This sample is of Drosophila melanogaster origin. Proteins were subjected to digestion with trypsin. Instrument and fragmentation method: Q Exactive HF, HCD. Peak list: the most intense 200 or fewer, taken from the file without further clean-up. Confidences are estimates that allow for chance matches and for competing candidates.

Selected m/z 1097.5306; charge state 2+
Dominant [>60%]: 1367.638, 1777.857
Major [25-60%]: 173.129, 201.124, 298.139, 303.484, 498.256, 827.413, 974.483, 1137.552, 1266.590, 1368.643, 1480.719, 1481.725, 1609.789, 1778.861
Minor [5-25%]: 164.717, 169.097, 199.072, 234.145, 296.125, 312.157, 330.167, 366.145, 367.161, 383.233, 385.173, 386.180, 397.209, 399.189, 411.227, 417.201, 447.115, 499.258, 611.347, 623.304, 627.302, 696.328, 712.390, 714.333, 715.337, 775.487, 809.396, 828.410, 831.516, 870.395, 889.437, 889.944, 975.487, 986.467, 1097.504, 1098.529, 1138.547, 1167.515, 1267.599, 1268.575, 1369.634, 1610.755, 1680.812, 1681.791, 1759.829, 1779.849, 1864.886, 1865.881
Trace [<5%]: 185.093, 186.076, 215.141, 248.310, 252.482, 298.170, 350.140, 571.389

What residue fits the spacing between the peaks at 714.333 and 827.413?
Subtraction gives 113.080, which matches the residue mass of leucine or isoleucine (L/I) (113.084).

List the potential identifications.
SIESPAEITEYFDTITYSK 99%

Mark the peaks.
234.145 y2, 397.209 y3, 498.256 y4, 611.347 y5, 712.390 y6, 974.483 y8, 1137.552 y9, 1266.590 y10, 1480.719 y12, 1609.789 y13, 1680.812 y14, 1777.857 y15, 889.437 y15^2, 1864.886 y16, 201.124 b2, 330.167 b3, 417.201 b4, 714.333 b7, 827.413 b8, 1367.638 b12, 1759.829 y15-H2O, 312.157 b3-H2O, 399.189 b4-H2O, 696.328 b7-H2O, 809.396 b8-H2O, 173.129 a2, 169.097 internal PA, 185.093 internal SP, 215.141 internal IT, 298.139 internal PAE, 385.173 internal ESPA, 411.227 internal PAEI, 386.180 internal ESPA iso1, 499.258 y4 iso1, 715.337 b7 iso1, 828.410 b8 iso1, 889.944 y15^2 iso1, 975.487 y8 iso1, 1138.547 y9 iso1, 1267.599 y10 iso1, 1368.643 b12 iso1, 1369.634 b12 iso2, 1481.725 y12 iso1, 1778.861 y15 iso1, 1779.849 y15 iso2, 1865.881 y16 iso1

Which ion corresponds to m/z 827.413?
The annotation at m/z 827.413 is b8, which stands for the first 8 residues (SIESPAEI), charge 1+.